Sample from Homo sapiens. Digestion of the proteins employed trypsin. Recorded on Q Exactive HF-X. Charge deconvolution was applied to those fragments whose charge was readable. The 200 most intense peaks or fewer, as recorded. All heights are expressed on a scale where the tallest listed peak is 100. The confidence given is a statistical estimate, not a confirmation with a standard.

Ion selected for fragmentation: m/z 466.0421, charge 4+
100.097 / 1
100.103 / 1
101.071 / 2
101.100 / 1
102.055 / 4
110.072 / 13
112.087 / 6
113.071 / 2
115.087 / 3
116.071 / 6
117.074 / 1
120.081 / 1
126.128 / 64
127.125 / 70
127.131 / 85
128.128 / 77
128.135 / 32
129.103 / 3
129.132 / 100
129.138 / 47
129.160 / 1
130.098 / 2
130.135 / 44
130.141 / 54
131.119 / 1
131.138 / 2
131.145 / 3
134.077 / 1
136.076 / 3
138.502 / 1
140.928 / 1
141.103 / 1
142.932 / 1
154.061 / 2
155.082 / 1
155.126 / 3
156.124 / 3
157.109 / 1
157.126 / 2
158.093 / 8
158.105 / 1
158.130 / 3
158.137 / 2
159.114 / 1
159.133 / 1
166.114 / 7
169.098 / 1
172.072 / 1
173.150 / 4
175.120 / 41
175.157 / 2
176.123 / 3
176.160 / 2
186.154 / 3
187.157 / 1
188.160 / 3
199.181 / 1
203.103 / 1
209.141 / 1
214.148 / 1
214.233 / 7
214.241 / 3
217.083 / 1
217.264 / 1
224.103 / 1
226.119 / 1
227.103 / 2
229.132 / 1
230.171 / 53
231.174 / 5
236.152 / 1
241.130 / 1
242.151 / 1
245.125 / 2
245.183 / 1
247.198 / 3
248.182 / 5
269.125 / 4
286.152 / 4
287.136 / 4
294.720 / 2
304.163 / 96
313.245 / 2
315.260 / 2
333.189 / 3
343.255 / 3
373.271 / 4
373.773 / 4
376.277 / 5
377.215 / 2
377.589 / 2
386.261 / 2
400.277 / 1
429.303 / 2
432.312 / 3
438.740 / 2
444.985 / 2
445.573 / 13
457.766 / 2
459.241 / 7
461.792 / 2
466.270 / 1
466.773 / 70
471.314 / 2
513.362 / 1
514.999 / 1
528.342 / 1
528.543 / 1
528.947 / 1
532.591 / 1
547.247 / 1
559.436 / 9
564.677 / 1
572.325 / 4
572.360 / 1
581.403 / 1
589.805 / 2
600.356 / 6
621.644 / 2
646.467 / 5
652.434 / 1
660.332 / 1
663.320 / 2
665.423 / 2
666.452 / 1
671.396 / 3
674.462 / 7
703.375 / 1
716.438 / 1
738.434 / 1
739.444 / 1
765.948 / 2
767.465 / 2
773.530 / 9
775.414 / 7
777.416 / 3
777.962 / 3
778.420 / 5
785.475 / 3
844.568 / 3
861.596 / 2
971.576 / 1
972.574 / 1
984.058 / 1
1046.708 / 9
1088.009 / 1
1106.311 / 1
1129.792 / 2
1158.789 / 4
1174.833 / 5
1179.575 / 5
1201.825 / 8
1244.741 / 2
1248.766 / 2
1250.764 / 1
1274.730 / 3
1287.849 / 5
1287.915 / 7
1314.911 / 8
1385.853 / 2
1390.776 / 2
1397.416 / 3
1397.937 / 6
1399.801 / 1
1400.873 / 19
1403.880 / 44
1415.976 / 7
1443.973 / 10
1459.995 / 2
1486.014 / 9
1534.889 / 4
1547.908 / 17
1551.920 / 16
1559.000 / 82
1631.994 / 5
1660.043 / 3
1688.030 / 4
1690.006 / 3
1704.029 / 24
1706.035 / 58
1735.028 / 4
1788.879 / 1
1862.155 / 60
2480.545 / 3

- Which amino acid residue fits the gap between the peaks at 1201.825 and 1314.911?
  A difference of 113.086 is observed; it matches leucine or isoleucine (L/I), residue mass 113.084.

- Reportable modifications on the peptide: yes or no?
  Yes. What should be reported: a TMT 6/10/11-plex tag on the N-terminus, a TMT 6/10/11-plex tag on K1 and a TMT 6/10/11-plex tag on K5.

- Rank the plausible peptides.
  (tmt)-K(tmt)SVAK(tmt)LQDER
Match probability: 99%
Alternatives: nothing close

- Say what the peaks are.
  - Imm-Q, 101.071
- Imm-E, 102.055
- Imm-R-NH3, 112.087
- reporter ion, 126.128
- reporter ion, 127.125
- reporter ion, 127.131
- reporter ion, 128.128
- reporter ion, 128.135
- reporter ion, 129.132
- reporter ion, 129.138
- reporter ion, 130.135
- reporter ion, 130.141
- reporter ion, 131.138
- reporter ion, 131.145
- y1-H2O, 157.109
- y1-NH3, 158.093
- y1, 175.120
- y1 iso1, 176.123
- cleaved tag, 230.171
- cleaved tag iso1, 231.174
- y2-H2O, 286.152
- y2-NH3, 287.136
- y2, 304.163
- precursor-NH3^4+, 461.792
- y4, 547.247
- a1, 559.436
- a2, 646.467
- y5, 660.332
- b2, 674.462
- b3, 773.530
- b4, 844.568
- b5, 1201.825
- y9, 1274.730
- b6, 1314.911

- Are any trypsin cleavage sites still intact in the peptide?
  Uncut after K1 and K5; total 2.

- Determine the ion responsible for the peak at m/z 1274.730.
  m/z 1274.730 is labelled y9, which refers to the last 9 residues (SVAKLQDER), charge 1+.

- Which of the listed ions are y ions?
  y1, y2, y4, y5 and y9.

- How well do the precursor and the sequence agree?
  The theoretical value, m/z 466.0423, yields a relative error of -0.4 ppm.